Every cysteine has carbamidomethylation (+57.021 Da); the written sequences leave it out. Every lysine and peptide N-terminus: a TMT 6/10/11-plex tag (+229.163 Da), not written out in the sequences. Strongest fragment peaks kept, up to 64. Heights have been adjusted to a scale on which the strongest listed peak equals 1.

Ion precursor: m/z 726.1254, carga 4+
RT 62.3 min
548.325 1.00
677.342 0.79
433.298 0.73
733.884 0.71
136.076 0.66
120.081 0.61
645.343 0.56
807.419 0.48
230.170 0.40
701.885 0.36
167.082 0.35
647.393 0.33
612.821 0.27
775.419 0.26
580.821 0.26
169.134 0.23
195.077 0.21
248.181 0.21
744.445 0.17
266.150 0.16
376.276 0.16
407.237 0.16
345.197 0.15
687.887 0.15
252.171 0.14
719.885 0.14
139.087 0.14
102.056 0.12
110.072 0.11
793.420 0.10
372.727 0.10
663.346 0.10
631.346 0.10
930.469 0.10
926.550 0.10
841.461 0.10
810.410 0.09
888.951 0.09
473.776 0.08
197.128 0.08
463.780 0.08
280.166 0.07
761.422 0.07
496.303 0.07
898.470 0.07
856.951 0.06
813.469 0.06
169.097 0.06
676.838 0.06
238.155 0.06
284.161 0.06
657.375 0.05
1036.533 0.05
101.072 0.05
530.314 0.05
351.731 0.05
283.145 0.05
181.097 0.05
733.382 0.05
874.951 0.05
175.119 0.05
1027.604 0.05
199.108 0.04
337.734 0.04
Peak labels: 376.28 [y1 +K], 433.30 [y2 +G], 548.33 [y3 +D], 647.39 [y4 +V], 744.45 [y5 +P], 372.73 [y5²⁺], 345.20 [b1 +D], 351.73 [b2²⁺ +K], 473.78 [b4²⁺ +PM[+15.9949]], 612.82 [b6²⁺ +YD], 677.34 [b7²⁺ +E], 733.88 [b8²⁺ +I], 807.42 [b9²⁺ +F], 888.95 [b10²⁺ +Y], 530.31 [y3-H2O], 266.15 [y3-NH3²⁺], 813.47 [y6-H3PO4], 407.24 [y6-H3PO4²⁺], 926.55 [y7-H3PO4], 463.78 [y7-H3PO4²⁺], 1027.60 [y8-H3PO4], 930.47 [b11-H2O²⁺], 169.13 [internal PV-CO], 197.13 [internal PV], 102.06 [imm. E], 120.08 [imm. F], 136.08 [imm. Y], 230.17 [tag ion]
Peptide call: DKPM[+15.9949]YDEIFYTLS[+79.9663]PVDGK
ID confidence: near certain
Elemental formula: C121[13C]12H205N23[15N]3O41PS
Monoisotopic mass: 2900.4528 Da
Mass error: +6.8 ppm
Cleavages seen: 13 of 17
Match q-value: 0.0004
Protein: EH domain-containing protein 3 (Ehd3, Q9QXY6)
Location: 444-461
Species: Mus musculus
Precursor neutral mass: 2900.472 Da
Order not shown by the fragments: P3-M4, Y5-D6, T11-S13

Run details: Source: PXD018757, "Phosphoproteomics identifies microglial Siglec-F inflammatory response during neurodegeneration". The sample was sourced from Mus musculus. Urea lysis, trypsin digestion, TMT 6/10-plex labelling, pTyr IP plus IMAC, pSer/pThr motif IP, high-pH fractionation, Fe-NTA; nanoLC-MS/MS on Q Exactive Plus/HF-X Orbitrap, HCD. Sample conditions: method: TMT labelled, phosphopeptide enrichment, LC-MS/MS. Protease for the digest: trypsin. Spectra were acquired by HCD fragmentation.